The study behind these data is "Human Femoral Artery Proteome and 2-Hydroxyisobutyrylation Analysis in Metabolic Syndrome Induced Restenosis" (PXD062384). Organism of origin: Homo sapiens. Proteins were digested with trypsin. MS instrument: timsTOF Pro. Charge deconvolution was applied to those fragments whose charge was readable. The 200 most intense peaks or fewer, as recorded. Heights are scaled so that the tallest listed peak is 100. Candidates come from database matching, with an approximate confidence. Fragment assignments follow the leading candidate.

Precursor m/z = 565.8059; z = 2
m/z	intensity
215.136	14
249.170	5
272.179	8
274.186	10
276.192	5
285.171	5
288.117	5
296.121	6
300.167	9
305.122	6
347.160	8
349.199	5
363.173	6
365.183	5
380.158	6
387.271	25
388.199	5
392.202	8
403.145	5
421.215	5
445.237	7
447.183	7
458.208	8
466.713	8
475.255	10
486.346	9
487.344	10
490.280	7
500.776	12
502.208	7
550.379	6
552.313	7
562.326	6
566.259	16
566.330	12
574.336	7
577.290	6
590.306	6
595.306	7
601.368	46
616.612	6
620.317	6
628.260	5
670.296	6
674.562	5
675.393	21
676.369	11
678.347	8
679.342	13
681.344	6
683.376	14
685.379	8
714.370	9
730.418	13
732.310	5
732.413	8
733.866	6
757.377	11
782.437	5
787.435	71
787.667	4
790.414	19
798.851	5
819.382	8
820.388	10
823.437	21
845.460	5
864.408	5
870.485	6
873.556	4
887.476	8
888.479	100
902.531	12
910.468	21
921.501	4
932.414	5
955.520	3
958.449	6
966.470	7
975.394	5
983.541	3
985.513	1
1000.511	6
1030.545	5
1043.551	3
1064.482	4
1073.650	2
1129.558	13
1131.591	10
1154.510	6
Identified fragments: y2 +VR 274.186, y3 +L 387.271, y4 +V 486.346, y5 +D 601.368, y6 +E 730.418, y7 +G 787.435, y8 +T 888.479, y8-H2O 870.485, y9-H2O 983.541, a2 215.136, internal TGE 288.117, internal TGED 403.145
Possible sequences:
1) ELTGEDVLVR, 99%
Elemental formula: C48H83N13O18
Error: -0.6 ppm
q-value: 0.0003
Protein match: 26S proteasome non-ATPase regulatory subunit 5 (PSMD5, Q16401)
Location: 215-224
Neutral mass: 1129.597 Da
Residues the ladder does not order: E1-L2, V9-R10